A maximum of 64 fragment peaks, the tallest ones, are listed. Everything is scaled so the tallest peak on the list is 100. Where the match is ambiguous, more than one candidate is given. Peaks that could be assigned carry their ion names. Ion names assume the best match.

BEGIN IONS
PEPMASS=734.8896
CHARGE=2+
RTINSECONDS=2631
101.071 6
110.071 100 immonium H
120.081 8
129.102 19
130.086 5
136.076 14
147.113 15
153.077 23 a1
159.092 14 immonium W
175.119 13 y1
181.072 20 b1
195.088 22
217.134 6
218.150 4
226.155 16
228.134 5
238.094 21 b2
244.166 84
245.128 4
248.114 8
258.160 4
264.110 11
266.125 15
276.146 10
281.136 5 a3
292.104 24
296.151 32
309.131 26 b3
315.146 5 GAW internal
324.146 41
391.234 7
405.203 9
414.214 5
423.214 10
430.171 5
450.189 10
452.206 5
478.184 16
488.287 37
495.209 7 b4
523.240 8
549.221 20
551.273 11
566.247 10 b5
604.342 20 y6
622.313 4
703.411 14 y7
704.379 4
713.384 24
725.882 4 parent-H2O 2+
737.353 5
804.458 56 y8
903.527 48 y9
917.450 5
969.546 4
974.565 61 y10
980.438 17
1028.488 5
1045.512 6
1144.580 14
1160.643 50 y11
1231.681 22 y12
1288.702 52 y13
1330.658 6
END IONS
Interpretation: [Carbamyl]-HGAWAVTVGSAITR (90%)
Calculated mass: 1467.7583 Da; Intensity explained: 49%; Backbone bonds with an ion: 9 of 13; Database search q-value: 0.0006; Observed mass: 1467.765 Da; Order not fixed by the main ion series: G9-T13

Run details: Proteins were subjected to digestion with trypsin. Fragmentation: HCD.